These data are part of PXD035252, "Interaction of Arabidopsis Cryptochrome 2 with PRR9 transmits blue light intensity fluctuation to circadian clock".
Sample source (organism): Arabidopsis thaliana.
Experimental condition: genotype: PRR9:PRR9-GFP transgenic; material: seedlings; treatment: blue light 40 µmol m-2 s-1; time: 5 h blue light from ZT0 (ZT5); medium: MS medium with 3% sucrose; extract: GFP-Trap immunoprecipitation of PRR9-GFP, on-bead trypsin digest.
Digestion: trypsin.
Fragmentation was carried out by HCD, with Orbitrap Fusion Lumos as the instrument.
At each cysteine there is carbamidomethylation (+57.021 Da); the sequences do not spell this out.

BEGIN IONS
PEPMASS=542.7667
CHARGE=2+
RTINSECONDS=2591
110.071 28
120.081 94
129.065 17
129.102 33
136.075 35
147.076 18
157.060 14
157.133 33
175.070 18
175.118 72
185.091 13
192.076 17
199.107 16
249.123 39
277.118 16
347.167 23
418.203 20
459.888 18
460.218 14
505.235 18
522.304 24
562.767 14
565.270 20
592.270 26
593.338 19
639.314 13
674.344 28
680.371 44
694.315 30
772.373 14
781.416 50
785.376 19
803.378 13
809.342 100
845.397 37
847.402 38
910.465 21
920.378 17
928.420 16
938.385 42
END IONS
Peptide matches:
1) SSETSASFIR	99%
Elemental formula: C45H73N13O18
Theoretical neutral mass: 1083.5197 Da
Precursor error: -0.7 ppm
Explained intensity: 33%
Bond coverage: 6 of 9
Measured neutral mass: 1083.519 Da
Order not fixed by the main ion series: S7-I9
Peaks accounted for: 120.081 [immonium F]; 147.076 [a2]; 157.060 [b2-H2O]; 175.070 [b2]; 175.118 [y1]; 522.304 [y4]; 593.338 [y5]; 680.371 [y6]; 781.416 [y7]; 910.465 [y8]